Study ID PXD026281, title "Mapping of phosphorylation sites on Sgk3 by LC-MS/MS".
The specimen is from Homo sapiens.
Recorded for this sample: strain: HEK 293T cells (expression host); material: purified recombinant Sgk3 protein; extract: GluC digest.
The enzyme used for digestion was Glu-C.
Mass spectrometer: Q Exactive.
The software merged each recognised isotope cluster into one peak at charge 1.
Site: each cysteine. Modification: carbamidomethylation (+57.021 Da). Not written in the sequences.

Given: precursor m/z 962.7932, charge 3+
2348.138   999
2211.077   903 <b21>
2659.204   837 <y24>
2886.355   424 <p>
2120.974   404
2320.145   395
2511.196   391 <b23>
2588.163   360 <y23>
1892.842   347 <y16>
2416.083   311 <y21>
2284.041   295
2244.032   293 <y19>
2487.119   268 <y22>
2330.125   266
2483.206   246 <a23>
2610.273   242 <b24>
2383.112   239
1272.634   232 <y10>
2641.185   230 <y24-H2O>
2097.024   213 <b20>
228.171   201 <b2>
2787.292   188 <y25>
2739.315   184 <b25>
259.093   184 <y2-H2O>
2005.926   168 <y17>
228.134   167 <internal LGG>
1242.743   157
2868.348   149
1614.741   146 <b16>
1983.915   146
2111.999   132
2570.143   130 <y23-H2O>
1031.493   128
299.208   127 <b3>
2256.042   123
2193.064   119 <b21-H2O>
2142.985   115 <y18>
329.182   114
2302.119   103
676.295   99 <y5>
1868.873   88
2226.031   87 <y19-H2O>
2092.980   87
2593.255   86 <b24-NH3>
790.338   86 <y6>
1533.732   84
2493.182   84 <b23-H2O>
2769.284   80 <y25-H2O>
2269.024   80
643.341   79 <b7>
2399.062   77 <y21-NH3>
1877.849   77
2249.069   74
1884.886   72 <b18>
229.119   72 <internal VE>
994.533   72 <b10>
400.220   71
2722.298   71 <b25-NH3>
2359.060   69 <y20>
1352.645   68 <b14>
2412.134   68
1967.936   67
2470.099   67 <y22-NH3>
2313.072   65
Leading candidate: VKATAGDTHLGGEDFDNRLVNH(ox)FVEE
Confidence: 0.70
Measured neutral mass: 2885.358 Da